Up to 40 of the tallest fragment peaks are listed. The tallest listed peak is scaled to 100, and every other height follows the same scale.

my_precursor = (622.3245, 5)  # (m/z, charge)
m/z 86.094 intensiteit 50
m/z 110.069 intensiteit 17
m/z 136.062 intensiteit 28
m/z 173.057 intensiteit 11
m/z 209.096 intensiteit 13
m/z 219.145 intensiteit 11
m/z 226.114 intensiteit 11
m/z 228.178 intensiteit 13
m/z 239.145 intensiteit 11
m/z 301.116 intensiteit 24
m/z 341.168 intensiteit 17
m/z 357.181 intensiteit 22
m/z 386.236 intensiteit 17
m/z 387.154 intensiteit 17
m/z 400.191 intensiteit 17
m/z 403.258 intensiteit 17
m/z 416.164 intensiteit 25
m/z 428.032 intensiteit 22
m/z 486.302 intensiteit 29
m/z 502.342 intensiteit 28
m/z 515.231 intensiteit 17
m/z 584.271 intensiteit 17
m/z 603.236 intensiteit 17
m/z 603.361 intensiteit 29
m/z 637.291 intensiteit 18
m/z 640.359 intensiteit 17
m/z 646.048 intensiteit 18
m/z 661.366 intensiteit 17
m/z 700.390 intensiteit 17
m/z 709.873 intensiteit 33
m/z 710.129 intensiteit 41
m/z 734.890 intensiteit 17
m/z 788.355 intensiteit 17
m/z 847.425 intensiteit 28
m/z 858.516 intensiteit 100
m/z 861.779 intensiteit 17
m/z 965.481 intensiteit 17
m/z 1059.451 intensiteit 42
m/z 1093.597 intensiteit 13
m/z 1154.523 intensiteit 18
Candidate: DGVDYHVSADLTGQANHLAATIGADIVKQK (prob. 0.60); something unlisted (prob. 0.40)
Neutral mass: 3106.586 Da
Peak assignments: 502.342 is y4 | 858.516 is y8 | 486.302 is y9++ +I | 173.057 is b2 +DG | 387.154 is b4 +VD | 1059.451 is b10 | 637.291 is b12++ +LT | 386.236 is y3-NH3 | 1154.523 is b11-H2O | 357.181 is int. IGAD | 515.231 is int. VDYH | 86.094 is imm L/I | 110.069 is imm H

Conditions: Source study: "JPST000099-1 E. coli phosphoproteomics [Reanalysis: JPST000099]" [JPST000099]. In terms of species, the sample is from Escherichia coli. enzyme=trypsin. What were the spectra measured on? TripleTOF 5600.